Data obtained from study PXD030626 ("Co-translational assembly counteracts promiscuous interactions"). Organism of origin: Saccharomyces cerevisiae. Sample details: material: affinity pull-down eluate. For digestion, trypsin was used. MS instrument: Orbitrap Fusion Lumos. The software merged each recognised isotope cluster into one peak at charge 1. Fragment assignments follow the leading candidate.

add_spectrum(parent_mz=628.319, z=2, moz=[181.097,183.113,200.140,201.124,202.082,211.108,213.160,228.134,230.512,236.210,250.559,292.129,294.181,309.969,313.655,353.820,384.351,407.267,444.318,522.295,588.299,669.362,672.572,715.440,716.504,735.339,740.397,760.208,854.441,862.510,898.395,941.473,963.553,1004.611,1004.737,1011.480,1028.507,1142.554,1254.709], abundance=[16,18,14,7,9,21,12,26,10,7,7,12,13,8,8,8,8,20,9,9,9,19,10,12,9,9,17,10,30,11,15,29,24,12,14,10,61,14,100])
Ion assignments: 294.18 y2+; 407.27 y3+; 522.30 y4+; 669.36 y5+; 740.40 y6+; 854.44 y7+; 941.47 y8+; 1028.51 y9+; 1142.55 y10+; 228.13 b2+; 1011.48 y9-NH3+; 211.11 b2-NH3+; 200.14 a2+; 202.08 internal NS
Match: LNSSNAFDIFK, almost certain
Modified residues: none | Elemental formula: C57H86N14O18 | Calculated monoisotopic mass: 1254.6245 Da | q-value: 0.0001 | Source protein: Adenylyltransferase and sulfurtransferase UBA4 (UBA4, P38820) | Taxon: Saccharomyces cerevisiae | Observed mass: 1254.623 Da | Order not fixed by the main ion series: F10-K11